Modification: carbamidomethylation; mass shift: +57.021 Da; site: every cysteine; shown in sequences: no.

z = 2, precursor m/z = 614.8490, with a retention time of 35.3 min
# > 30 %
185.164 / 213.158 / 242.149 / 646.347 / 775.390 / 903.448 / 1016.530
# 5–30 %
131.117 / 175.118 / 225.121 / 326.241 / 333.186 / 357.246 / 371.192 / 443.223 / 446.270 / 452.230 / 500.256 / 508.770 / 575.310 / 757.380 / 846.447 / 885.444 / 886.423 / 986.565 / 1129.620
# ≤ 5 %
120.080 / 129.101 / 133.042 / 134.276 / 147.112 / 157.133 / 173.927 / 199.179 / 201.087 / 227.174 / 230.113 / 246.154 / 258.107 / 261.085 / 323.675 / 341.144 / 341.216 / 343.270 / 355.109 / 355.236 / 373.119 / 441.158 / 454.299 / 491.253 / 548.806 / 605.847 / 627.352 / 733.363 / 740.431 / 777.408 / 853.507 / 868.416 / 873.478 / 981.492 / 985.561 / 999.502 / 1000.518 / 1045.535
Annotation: y1 +R at 175.118, y2 +A at 246.154, y3 +S at 333.186, y4 +L at 446.270, y5 +E at 575.310, y6 +A at 646.347, y6++ at 323.675, y7 +E at 775.390, y8 +Q at 903.448, y8++ at 452.230, y9 +L at 1016.530, y9++ at 508.770, y10 +I at 1129.620, b2 +VI at 213.158, b3 +L at 326.241, b4 +Q at 454.299, y7-H2O at 757.380, y8-H2O at 885.444, y8-NH3 at 886.423, y8-H2O++ at 443.223, y9-NH3 at 999.502, y9-NH3++ at 500.256, a2 at 185.164, internal IL-CO at 199.179, internal EA at 201.087, internal IL at 227.174, internal QE-CO at 230.113, internal LQ at 242.149, internal QE at 258.107, internal LQE at 371.192
Putative IDs: {"VILQEAELSAR": "near certain, 99%"}
Mods: none | Molecular formula: C53H93N15O18 | Precursor error: +0.9 ppm | Neutral mass: 1227.683 Da

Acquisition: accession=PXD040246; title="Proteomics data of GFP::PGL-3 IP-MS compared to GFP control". Species of origin: Caenorhabditis elegans. Sample conditions: material: embryos; treatment: heat stress (26 °C); extract: GFP-Trap immunoprecipitation. The sample was digested using trypsin. The spectra come from Orbitrap Exploris 480, and fragmentation was by HCD.